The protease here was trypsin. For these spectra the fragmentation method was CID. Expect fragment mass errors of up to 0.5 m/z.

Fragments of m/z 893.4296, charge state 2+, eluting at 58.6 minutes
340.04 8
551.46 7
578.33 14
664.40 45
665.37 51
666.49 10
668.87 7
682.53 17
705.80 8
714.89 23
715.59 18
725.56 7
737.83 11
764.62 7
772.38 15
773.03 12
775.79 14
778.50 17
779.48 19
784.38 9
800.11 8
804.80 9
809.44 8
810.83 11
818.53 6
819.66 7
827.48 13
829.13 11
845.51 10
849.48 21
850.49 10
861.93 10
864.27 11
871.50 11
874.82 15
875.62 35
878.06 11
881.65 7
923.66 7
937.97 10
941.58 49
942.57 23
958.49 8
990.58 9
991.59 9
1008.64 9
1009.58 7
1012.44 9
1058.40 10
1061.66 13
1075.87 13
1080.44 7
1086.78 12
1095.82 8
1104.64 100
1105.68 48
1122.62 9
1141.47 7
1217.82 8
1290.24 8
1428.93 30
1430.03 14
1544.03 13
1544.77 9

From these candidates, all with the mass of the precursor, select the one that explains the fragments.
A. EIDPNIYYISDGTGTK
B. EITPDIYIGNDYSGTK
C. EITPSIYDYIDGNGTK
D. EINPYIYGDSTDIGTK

A, i.e. EIDPNIYYISDGTGTK. The counts of b and y ions that match are 14 for A, 5 for B, 4 for C and 6 for D.

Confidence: 99%
Peak annotations: 551.46 = b(5)-H2O | 578.33 = y(6) | 664.40 = b(6)-H2O | 665.37 = y(7) | 666.49 = y(7) 13C | 682.53 = b(6) | 714.89 = y(13)(2+) | 772.38 = y(14)(2+) | 778.50 = y(8) | 827.48 = b(7)-H2O | 829.13 = y(15)(2+) | 845.51 = b(7) | 923.66 = y(9)-H2O | 941.58 = y(9) | 942.57 = y(9) 13C | 990.58 = b(8)-H2O | 991.59 = b(8)-NH3 | 1008.64 = b(8) | 1009.58 = b(8) 13C | 1104.64 = y(10) | 1105.68 = y(10) 13C | 1217.82 = y(11) | 1428.93 = y(13) | 1430.03 = y(13) 13C | 1544.03 = y(14)